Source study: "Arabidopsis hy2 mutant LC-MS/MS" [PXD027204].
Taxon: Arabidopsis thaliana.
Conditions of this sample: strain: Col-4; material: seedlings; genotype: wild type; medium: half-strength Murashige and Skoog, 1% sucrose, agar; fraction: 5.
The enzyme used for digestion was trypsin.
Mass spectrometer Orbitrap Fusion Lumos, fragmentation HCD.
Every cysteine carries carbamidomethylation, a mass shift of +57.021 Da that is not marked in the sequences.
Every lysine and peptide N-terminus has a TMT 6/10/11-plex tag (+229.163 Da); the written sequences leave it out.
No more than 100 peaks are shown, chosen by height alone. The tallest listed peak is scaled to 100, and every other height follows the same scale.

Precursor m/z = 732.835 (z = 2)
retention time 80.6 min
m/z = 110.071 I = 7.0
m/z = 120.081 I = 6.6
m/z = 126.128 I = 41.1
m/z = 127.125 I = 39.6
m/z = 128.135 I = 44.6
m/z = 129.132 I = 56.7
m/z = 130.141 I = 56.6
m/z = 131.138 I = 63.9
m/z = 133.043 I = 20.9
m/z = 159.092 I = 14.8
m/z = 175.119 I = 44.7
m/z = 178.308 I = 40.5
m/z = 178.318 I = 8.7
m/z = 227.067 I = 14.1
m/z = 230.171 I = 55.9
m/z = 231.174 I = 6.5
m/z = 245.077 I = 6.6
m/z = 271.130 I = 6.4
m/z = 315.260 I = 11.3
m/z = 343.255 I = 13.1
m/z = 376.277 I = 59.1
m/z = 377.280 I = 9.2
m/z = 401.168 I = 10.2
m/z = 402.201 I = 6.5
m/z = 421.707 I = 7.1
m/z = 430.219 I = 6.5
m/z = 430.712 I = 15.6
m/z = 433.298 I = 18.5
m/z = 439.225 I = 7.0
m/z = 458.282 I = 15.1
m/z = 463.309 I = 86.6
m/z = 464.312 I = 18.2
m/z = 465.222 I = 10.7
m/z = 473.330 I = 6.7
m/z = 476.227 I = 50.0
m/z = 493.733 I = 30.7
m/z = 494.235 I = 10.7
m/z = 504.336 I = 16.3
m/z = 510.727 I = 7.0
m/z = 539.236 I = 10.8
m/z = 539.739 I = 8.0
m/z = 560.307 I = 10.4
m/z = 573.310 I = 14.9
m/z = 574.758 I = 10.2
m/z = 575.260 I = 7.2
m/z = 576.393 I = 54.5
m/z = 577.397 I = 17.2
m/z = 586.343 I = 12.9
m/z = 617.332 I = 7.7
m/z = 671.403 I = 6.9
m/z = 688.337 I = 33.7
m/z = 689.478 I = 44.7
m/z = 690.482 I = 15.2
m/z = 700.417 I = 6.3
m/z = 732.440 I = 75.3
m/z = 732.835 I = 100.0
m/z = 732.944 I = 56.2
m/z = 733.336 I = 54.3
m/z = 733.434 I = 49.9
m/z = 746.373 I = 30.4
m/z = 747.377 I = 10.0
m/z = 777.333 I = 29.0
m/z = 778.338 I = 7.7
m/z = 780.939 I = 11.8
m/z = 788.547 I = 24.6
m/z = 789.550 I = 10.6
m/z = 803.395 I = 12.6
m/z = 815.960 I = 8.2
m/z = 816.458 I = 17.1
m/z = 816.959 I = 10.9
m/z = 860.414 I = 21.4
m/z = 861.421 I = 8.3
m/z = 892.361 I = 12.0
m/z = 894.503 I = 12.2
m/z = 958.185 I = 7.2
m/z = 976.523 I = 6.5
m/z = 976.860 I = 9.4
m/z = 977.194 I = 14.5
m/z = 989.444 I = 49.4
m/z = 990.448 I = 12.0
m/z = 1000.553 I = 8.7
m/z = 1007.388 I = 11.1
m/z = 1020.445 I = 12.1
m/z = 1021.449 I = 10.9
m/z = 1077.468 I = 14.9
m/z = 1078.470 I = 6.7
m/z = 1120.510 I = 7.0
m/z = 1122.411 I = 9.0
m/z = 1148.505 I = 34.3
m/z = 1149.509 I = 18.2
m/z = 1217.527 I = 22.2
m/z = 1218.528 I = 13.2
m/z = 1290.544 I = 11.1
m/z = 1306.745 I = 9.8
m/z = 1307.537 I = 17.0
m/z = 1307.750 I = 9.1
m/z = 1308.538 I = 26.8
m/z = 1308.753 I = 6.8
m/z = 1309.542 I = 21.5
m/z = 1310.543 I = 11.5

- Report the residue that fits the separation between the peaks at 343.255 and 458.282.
  The residue matching the gap of 115.027 is aspartate (D), residue mass 115.027.

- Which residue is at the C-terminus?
  R = arginine.

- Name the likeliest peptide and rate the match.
  IDDDWDWDR
Chance of being right: 99%

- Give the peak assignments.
  - parent^2, 732.835
- tag reporter, 131.138
- tag reporter, 129.132
- tag reporter, 130.141
- cleaved tag, 230.171
- parent^2 iso1, 733.336
- y3, 476.227
- b6, 989.444
- y1, 175.119
- tag reporter, 128.135
- tag reporter, 126.128
- tag reporter, 127.125
- b4, 688.337
- y5, 777.333
- b2, 458.282
- b3, 573.310
- immonium W, 159.092
- b1, 343.255
- y6, 892.361
- b6 iso1, 990.448
- a1, 315.260
- y7, 1007.388
- b8, 1290.544
- y8, 1122.411
- y5 iso1, 778.338
- cleaved tag iso1, 231.174

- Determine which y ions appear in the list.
  y1, y3, y5, y6, y7 and y8.

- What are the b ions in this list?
  b1, b2, b3, b4, b6 and b8.

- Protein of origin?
  Protein EXECUTER 1, chloroplastic (EX1, Q93YW0), residues 107 to 115 (shared; other genes: 1).

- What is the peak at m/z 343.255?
  m/z 343.255 corresponds to b1, i.e. the first residue (I), charge 1+.